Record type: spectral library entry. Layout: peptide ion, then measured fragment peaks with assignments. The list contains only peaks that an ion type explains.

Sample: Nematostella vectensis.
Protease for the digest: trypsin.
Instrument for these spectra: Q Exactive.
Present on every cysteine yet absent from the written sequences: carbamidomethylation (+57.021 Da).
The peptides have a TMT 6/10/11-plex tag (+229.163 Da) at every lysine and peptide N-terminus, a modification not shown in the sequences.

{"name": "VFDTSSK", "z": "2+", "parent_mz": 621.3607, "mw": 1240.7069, "mzs": [120.080,230.169,263.101,301.242,329.237,376.274,448.310,463.306,476.305,550.337,591.332,612.352,633.374,651.384,664.383,692.379,751.417,761.401,766.411,779.410,848.434,866.438,895.467,913.479], "intensities": [3,100,1,30,38,15,3,10,11,10,42,6,1,41,1,6,2,2,15,6,2,4,2,37], "label": ["Imm-F","cleaved tag","FD internal","a1","b1","y1","a2","y2","b2","y3","b3","prec-H2O(2+)","y4-H2O","y4","a4","b4","a5","b5-H2O","y5","b5","b6-H2O","b6","y6-H2O","y6"]}
Conf.: very high

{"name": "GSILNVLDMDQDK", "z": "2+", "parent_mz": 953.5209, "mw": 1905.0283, "mzs": [101.071,104.053,201.122,214.117,228.133,230.169,259.196,287.191,327.202,346.227,356.213,359.248,374.222,376.274,459.311,469.295,487.306,491.301,572.394,600.389,601.348,602.332,619.358,686.438,714.432,734.385,785.505,813.500,865.425,898.587,926.584,980.451,1024.586,1041.609,1093.534,1172.649,1192.604,1287.676,1289.624,1306.646,1415.736,1419.730,1530.761,1532.819,1619.850], "intensities": [4,5,2,2,3,100,3,12,3,10,2,2,37,95,28,2,45,13,8,33,3,8,47,7,58,12,12,32,35,2,17,21,3,40,29,4,12,22,3,17,4,12,16,3,2], "label": ["Imm-Q","Imm-M","SI internal","NV internal","LN internal","cleaved tag","a1","b1","LNV internal","a2","b2-H2O","y1-NH3","b2","y1","a3","b3-H2O","b3","y2","a4","b4","y3-H2O","y3-NH3","y3","a5","b5","y4","a6","b6","y5","a7","b7","y6","b8-NH3","b8","y7","b9","y8","b10","y9-NH3","y9","b11","y10","b12","y11","y12"]}
Conf.: very high

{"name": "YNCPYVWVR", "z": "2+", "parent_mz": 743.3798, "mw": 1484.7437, "mzs": [112.087,133.043,136.075,157.108,158.092,159.091,175.118,230.169,257.160,274.186,360.191,365.237,393.232,421.152,443.239,460.265,479.279,507.275,535.194,546.267,559.333,639.309,645.338,667.304,734.861,764.356,819.448,899.424,927.420,962.450,979.479,998.495,1026.487,1076.497,1093.520,1184.574,1212.567], "intensities": [9,5,9,3,11,41,73,100,10,6,6,14,22,3,12,9,3,14,2,3,5,14,2,38,7,3,22,11,38,2,11,14,38,5,23,4,9], "label": ["Imm-R-NH3","Imm-C(cam)","Imm-Y","y1-H2O","y1-NH3","Imm-W","y1","cleaved tag","y2-NH3","y2","PYV internal","a1","b1","CPY internal","y3-NH3","y3","a2","b2","NCPY internal","PYVW internal","y4","a3","PYVWV internal","b3","prec-NH3(2+)","b4","y6","a5","b5","y7-NH3","y7","a6","b6","y8-NH3","y8","a7","b7"]}
Conf.: very high

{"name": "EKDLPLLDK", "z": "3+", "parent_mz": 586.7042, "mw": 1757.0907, "mzs": [102.054,230.170,331.216,359.212,376.275,491.301,604.385,700.451,717.468,814.521,831.495,927.604,944.580,1041.633,1126.720,1154.714,1267.795,1382.826], "intensities": [4,35,2,3,39,12,15,3,6,19,100,10,21,12,6,13,3,8], "label": ["Imm-E","cleaved tag","a1","b1","y1","y2","y3","y8(2+)","y4","y5","b3","y6","b4","b5","a6","b6","b7","b8"]}
Conf.: very high